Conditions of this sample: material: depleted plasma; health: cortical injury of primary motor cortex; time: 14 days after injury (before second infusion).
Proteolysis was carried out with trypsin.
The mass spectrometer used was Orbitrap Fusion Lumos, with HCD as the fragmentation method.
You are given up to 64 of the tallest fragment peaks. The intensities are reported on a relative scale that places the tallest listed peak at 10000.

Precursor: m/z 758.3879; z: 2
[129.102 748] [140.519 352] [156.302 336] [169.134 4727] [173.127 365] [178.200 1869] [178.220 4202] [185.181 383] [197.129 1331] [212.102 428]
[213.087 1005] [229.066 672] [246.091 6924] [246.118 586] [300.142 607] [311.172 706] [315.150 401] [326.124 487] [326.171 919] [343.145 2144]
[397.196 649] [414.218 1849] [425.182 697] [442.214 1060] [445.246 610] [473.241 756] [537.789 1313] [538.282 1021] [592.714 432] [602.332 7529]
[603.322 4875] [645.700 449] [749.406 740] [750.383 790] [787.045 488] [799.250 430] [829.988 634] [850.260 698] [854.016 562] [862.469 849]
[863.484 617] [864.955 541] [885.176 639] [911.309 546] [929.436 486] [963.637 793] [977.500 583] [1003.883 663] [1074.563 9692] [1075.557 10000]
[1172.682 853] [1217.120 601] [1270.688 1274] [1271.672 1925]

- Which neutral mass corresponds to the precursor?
  In daltons, 1514.761, from (m/z − 1.00728) × 2.

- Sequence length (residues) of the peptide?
  Number of residues: 13.

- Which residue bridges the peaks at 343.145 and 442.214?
  Peak-to-peak difference 99.069; matches valine (V), residue mass 99.068.

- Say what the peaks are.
  129.102 is y1-H2O | 229.066 is b2-NH3 | 246.091 is b2 | 311.172 is internal-NPV | 315.150 is a3 | 326.171 is internal-PDL | 343.145 is b3 | 414.218 is a4 | 425.182 is b4-NH3 | 442.214 is b4 | 473.241 is internal-PDLF | 537.789 is y9^2 | 602.332 is y5 | 749.406 is y6 | 977.500 is y8 | 1074.563 is y9 | 1075.557 is y9+i | 1270.688 is y11

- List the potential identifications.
  MNPVPDLFPPNFK
Confidence in the match: near certain
Could also be: -